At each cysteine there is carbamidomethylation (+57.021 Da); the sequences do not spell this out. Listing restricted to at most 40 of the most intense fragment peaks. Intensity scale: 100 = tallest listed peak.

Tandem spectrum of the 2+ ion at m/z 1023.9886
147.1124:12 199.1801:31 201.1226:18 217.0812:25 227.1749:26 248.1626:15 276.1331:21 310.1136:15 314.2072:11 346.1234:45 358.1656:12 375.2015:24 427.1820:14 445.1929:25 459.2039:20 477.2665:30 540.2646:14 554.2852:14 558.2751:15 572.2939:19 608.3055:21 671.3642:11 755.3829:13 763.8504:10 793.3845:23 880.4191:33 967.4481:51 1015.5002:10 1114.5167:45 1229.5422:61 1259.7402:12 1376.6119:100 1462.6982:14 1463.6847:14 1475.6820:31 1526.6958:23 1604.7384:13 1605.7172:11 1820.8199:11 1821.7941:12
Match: LLSEEVFDFSSGQMTQTK (very high, 99%)
Chemical formula: C89H139N21O32S; Error: +0.5 ppm; Backbone bonds with an ion: 14 of 17; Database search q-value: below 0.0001; Protein: Exportin-1 (100113768, A0A7M7HDB8); Position in protein: 168-185; Organism: Nasonia vitripennis; Neutral mass: 2045.963 Da
What each peak is:
147.1124 12 y1
199.1801 31 a2
201.1226 18 internal LS
217.0812 25 internal SE
227.1749 26 b2
248.1626 15 y2
276.1331 21 unassigned
310.1136 15 unassigned
314.2072 11 b3
346.1234 45 internal SEE
358.1656 12 unassigned
375.2015 24 unassigned
427.1820 14 unassigned
445.1929 25 internal SEEV
459.2039 20 unassigned
477.2665 30 y4
540.2646 14 unassigned
554.2852 14 b5-H2O
558.2751 15 unassigned
572.2939 19 b5
608.3055 21 y5
671.3642 11 b6
755.3829 13 unassigned
763.8504 10 unassigned
793.3845 23 y7
880.4191 33 y8
967.4481 51 y9
1015.5002 10 unassigned
1114.5167 45 y10
1229.5422 61 y11
1259.7402 12 unassigned
1376.6119 100 y12
1462.6982 14 unassigned
1463.6847 14 unassigned
1475.6820 31 y13
1526.6958 23 unassigned
1604.7384 13 y14
1605.7172 11 unassigned
1820.8199 11 y16
1821.7941 12 unassigned

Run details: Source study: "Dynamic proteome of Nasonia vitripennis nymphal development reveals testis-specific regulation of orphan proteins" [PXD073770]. The material is from Nasonia vitripennis. The protein sample was treated with trypsin for digestion. The instrument used was Q Exactive HF.